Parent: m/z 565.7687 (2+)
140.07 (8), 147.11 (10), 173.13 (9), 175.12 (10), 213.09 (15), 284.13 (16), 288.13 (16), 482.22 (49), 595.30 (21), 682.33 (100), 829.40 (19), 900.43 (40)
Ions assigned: 175.12 (y1), 213.09 (b2-H2O), 284.13 (b3-H2O), 482.22 (y3), 595.30 (y4), 682.33 (y5), 829.40 (y6), 900.43 (y7)
Plausible peptides:
1. ETAFSLFC[Carbamidomethyl]R | 0.99
Chemical formula: C50H75N13O15S
Calculated mass: 1129.5226 Da
Explained intensity: 86%
Cleavages seen: 6 of 8
From protein: HMG box domain-containing protein (penr-1, O16487)
Protein's organism: Caenorhabditis elegans

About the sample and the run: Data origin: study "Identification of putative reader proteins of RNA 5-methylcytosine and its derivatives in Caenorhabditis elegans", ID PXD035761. Sample: Caenorhabditis elegans. Whole-worm lysate pulldown with biotinylated modified RNA baits; TCEP reduction, iodoacetamide alkylation, Lys-C/trypsin digestion, C18 desalting; nano RP-LC (50 cm EASY-Spray C18, 4 h gradient) on Q Exactive, DDA top-15 HCD; MaxQuant, iBAQ. Sample details: material: whole worm lysate, RNA bait pulldown; time: gravid adult; medium: NGM plates with E. coli HB101. Digestion enzyme: trypsin. MS/MS acquired on Q Exactive. Multiply charged fragments may be listed at their singly charged m/z, since the data were charge-deconvoluted.